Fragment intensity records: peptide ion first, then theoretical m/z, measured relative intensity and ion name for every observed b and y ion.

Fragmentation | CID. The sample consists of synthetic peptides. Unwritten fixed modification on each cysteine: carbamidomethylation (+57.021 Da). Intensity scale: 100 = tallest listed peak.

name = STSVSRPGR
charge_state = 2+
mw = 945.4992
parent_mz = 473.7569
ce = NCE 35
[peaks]
175.119, 32% <y1> | 189.087, 9% <b2> | 232.140, 4% <y2>
243.151, 5% <y4^2+> | 276.119, 9% <b3> | 286.667, 5% <y5^2+>
309.664, 3% <b6^2+> | 329.193, 77% <y3> | 336.201, 12% <y6^2+>
358.190, 5% <b7^2+> | 375.187, 7% <b4> | 379.717, 35% <y7^2+>
386.701, 8% <b8^2+> | 430.241, 40% <y8^2+> | 462.219, 100% <b5>
485.294, 8% <y4> | 572.326, 36% <y5> | 618.321, 43% <b6>
671.395, 7% <y6> | 758.427, 11% <y7> | 772.395, 19% <b8>

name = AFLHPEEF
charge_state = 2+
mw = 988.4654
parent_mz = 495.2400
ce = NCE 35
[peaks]
166.086, 35% <y1> | 219.113, 19% <b2> | 295.129, 5% <y2>
329.645, 1% <y5^2+> | 332.197, 3% <b3> | 412.701, 24% <b7^2+>
424.171, 2% <y3> | 459.721, 3% <y7^2+> | 469.256, 45% <b4>
521.224, 44% <y4> | 658.283, 11% <y5> | 695.351, 23% <b6>
771.367, 51% <y6> | 824.394, 100% <b7> | 918.436, 2% <y7>

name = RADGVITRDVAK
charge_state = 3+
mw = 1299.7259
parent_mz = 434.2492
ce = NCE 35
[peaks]
147.113, 10% <y1> | 200.601, 2% <b4^2+> | 218.150, 5% <y2>
317.218, 25% <y3> | 343.172, 16% <b3> | 345.201, 2% <y6^2+>
357.201, 6% <b7^2+> | 400.194, 7% <b4> | 401.743, 5% <y7^2+>
479.788, 20% <y9^2+> | 492.765, 82% <b9^2+> | 499.262, 14% <b5>
537.301, 2% <y10^2+> | 542.299, 32% <b10^2+> | 572.820, 2% <y11^2+>
577.817, 100% <b11^2+> | 612.346, 5% <b6> | 689.394, 5% <y6>
802.478, 2% <y7>

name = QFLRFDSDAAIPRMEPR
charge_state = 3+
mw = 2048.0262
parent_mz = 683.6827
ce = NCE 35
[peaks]
272.172, 23% <y2> | 273.163, 3% <b4^2+> | 520.787, 20% <y9^2+>
621.817, 4% <y11^2+> | 632.820, 2% <b11^2+> | 752.864, 2% <y13^2+>
759.397, 2% <b13^2+> | 807.415, 6% <b6> | 824.917, 2% <b14^2+>
889.438, 100% <b15^2+> | 894.447, 2% <b7> | 937.965, 1% <b16^2+>
1009.474, 14% <b8> | 1151.548, 1% <b10>

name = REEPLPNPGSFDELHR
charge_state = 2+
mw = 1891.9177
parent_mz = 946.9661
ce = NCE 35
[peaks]
286.151, 3% <b2> | 312.178, 2% <y2> | 415.194, 20% <b3>
425.262, 15% <y3> | 495.754, 1% <b9^2+> | 529.257, 1% <y9^2+>
554.305, 72% <y4> | 625.330, 10% <b5> | 634.805, 2% <y11^2+>
669.331, 3% <y5> | 670.318, 2% <b12^2+> | 722.383, 2% <b6>
734.839, 1% <b13^2+> | 739.873, 5% <y13^2+> | 791.381, 2% <b14^2+>
816.400, 3% <y6> | 836.426, 21% <b7> | 859.910, 11% <b15^2+>
868.916, 5% <y15^2+> | 903.432, 10% <y7> | 933.479, 2% <b8>
960.453, 2% <y8> | 990.500, 2% <b9> | 1057.506, 20% <y9>
1077.532, 3% <b10> | 1224.601, 4% <b11> | 1268.602, 16% <y11>
1339.628, 100% <b12> | 1468.670, 21% <b13> | 1478.739, 40% <y13>
1581.754, 11% <b14> | 1607.781, 6% <y14> | 1718.813, 29% <b15>
1736.824, 6% <y15>

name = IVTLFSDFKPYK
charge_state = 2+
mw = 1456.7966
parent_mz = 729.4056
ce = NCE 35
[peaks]
213.160, 3% <b2> | 310.176, 3% <y2> | 314.207, 11% <b3>
399.213, 3% <y6^2+> | 407.229, 33% <y3> | 427.292, 4% <b4>
516.263, 9% <y8^2+> | 535.324, 8% <y4> | 572.805, 10% <y9^2+>
574.360, 6% <b5> | 623.329, 100% <y10^2+> | 661.392, 2% <b6>
672.864, 17% <y11^2+> | 682.392, 31% <y5> | 776.419, 10% <b7>
797.419, 15% <y6> | 884.451, 58% <y7> | 923.487, 9% <b8>
1031.520, 69% <y8> | 1051.582, 6% <b9> | 1144.604, 15% <y9>
1245.651, 35% <y10> | 1311.698, 5% <b11>

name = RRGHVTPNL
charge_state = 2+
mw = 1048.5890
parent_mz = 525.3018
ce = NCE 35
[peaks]
246.145, 5% <y2> | 313.210, 9% <b2> | 343.198, 34% <y3>
354.207, 11% <b6^2+> | 444.245, 16% <y4> | 447.251, 14% <y8^2+>
459.754, 100% <b8^2+> | 507.290, 32% <b4> | 606.358, 5% <b5>
680.373, 5% <y6> | 737.394, 5% <y7>

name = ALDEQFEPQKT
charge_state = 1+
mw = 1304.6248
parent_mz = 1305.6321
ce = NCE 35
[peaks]
429.198, 3% <b4> | 473.272, 100% <y4> | 557.257, 6% <b5>
602.314, 12% <y5> | 704.325, 11% <b6> | 749.383, 21% <y6>
833.368, 39% <b7> | 877.441, 11% <y7> | 930.420, 4% <b8>
1006.484, 78% <y8> | 1058.479, 14% <b9> | 1121.511, 15% <y9>
1186.574, 9% <b10> | 1234.595, 2% <y10>

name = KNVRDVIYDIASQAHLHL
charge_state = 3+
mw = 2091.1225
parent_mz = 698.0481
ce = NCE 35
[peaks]
269.161, 20% <y2> | 295.674, 4% <y5^2+> | 342.214, 37% <b3>
356.709, 4% <b6^2+> | 359.703, 4% <y6^2+> | 382.245, 16% <y3>
403.219, 12% <y7^2+> | 413.251, 12% <b7^2+> | 438.738, 16% <y8^2+>
495.280, 22% <y9^2+> | 498.315, 4% <b4> | 519.304, 27% <y4>
552.296, 100% <b9^2+> | 590.341, 35% <y5> | 608.838, 96% <b10^2+>
613.342, 8% <b5> | 634.325, 16% <y11^2+> | 644.356, 82% <b11^2+>
687.872, 18% <b12^2+> | 690.867, 4% <y12^2+> | 712.410, 10% <b6>
718.399, 14% <y6> | 740.401, 8% <y13^2+> | 751.902, 27% <b13^2+>
787.420, 51% <b14^2+> | 805.432, 80% <y7> | 825.494, 18% <b7>
855.950, 39% <b15^2+> | 876.469, 76% <y8> | 912.492, 69% <b16^2+>
925.500, 22% <y16^2+> | 981.021, 41% <b17^2+> | 982.521, 51% <y17^2+>
988.557, 8% <b8> | 989.553, 27% <y9> | 1103.584, 24% <b9>
1104.580, 27% <y10> | 1216.668, 8% <b10> | 1267.643, 6% <y11>
1287.706, 6% <b11>

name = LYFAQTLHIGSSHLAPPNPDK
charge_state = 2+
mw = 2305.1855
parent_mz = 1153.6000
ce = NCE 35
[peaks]
359.193, 2% <y3> | 473.235, 2% <y4> | 570.288, 4% <y5>
667.341, 67% <y6> | 724.366, 1% <b6> | 738.378, 10% <y7>
820.433, 3% <b15^2+> | 837.451, 2% <b7> | 842.444, 2% <y16^2+>
851.462, 3% <y8> | 941.992, 5% <y18^2+> | 974.509, 24% <b8>
988.521, 4% <y9> | 1015.526, 6% <y19^2+> | 1075.553, 4% <y10>
1080.547, 31% <b20^2+> | 1087.594, 26% <b9> | 1097.058, 1% <y20^2+>
1144.615, 9% <b10> | 1162.585, 3% <y11> | 1219.607, 36% <y12>
1231.647, 3% <b11> | 1318.679, 2% <b12> | 1332.691, 16% <y13>
1455.738, 4% <b13> | 1469.750, 23% <y14> | 1568.822, 17% <b14>
1582.834, 6% <y15> | 1639.859, 100% <b15> | 1683.881, 5% <y16>
1736.912, 2% <b16> | 1948.008, 4% <b18>

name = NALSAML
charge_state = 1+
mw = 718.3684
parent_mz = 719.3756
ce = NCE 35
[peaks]
263.142, 3% <y2> | 299.171, 9% <b3> | 334.180, 1% <y3>
386.203, 9% <b4> | 421.212, 10% <y4> | 457.241, 39% <b5>
534.296, 13% <y5> | 588.281, 100% <b6> | 605.333, 2% <y6>

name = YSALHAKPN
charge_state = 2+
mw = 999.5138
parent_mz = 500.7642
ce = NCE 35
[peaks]
230.114, 57% <y2> | 251.103, 57% <b2> | 283.656, 29% <y5^2+>
322.140, 29% <b3> | 340.198, 29% <y6^2+> | 358.208, 29% <y3>
375.716, 57% <y7^2+> | 419.233, 57% <y8^2+> | 429.246, 86% <y4>
434.737, 86% <b8^2+> | 435.224, 29% <b4> | 566.305, 100% <y5>
572.283, 43% <b5> | 643.320, 57% <b6> | 679.389, 29% <y6>
750.426, 29% <y7> | 771.415, 57% <b7> | 868.468, 14% <b8>